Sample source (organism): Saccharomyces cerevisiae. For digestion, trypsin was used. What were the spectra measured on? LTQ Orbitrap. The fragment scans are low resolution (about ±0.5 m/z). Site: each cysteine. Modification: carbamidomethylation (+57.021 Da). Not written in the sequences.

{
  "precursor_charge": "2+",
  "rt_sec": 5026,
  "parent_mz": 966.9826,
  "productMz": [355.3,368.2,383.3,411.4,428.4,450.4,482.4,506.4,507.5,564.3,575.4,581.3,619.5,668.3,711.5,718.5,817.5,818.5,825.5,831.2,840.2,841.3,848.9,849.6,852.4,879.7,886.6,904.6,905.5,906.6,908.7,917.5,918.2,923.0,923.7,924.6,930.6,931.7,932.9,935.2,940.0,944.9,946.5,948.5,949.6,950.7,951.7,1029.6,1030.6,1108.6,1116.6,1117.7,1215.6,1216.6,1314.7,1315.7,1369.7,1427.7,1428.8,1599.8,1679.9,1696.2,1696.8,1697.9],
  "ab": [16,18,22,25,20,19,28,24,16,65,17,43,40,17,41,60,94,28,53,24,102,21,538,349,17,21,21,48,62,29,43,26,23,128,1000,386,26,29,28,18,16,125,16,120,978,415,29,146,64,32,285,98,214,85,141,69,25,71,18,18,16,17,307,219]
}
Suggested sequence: VHPGDIVVSGFNFGTGSSR [99%]
Modified residues: none; Chemical formula: C85H129N25O27; Theoretical neutral mass: 1931.9490 Da; Backbone bonds with an ion: 11 of 18; Taxon: Saccharomyces cerevisiae; Precursor neutral mass: 1931.951 Da; Stretches of unproven order: G4-D5, G10-F11, G14-R19
Identified fragments:
* 506.4 = b5
* 564.3 = y6
* 619.5 = b6
* 711.5 = y7
* 718.5 = b7
* 817.5 = b8
* 818.5 = b8 isotope
* 825.5 = y8
* 840.2 = y17-H2O++
* 848.9 = y17++
* 886.6 = b9-H2O
* 904.6 = b9
* 917.5 = y18++
* 1029.6 = y10
* 1030.6 = y10 isotope
* 1108.6 = b11
* 1116.6 = y11
* 1117.7 = y11 isotope
* 1215.6 = y12
* 1216.6 = y12 isotope
* 1314.7 = y13
* 1315.7 = y13 isotope
* 1369.7 = b13
* 1427.7 = y14
* 1428.8 = y14 isotope
* 1599.8 = y16
* 1679.9 = y17-NH3
* 1696.8 = y17
* 1697.9 = y17 isotope